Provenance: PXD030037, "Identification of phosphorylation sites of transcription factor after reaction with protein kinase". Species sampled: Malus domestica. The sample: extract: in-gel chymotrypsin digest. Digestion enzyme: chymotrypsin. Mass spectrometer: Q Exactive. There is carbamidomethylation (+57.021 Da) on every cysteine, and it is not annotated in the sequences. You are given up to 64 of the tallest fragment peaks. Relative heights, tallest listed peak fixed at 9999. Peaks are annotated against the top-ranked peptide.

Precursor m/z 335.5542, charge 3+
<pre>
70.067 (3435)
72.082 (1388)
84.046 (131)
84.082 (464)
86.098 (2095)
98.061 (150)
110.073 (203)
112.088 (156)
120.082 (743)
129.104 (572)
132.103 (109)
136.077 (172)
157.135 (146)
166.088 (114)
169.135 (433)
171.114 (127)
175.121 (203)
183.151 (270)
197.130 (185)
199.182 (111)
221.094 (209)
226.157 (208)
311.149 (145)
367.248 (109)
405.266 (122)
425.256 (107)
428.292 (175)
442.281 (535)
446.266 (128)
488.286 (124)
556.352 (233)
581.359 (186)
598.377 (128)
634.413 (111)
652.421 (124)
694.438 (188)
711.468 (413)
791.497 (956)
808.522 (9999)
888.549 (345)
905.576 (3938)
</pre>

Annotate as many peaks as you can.
175.12 y1
442.28 y4
711.47 y6
808.52 y7
905.58 y8
197.13 b2
425.26 y4-NH3
581.36 y5-NH3
694.44 y6-NH3
791.50 y7-NH3
888.55 y8-NH3
169.14 a2
171.11 internal-IG
367.25 internal-PIR
634.41 internal-PIRPIG
70.07 imm P
72.08 imm V
86.10 imm L/I
112.09 imm R-NH3

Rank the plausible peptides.
1. VPPIRPIGR - confident, 99%

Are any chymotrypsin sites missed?
No missed cleavages.

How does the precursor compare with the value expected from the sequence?
Taking 335.5503 as the calculated m/z, the error equals +11.6 ppm.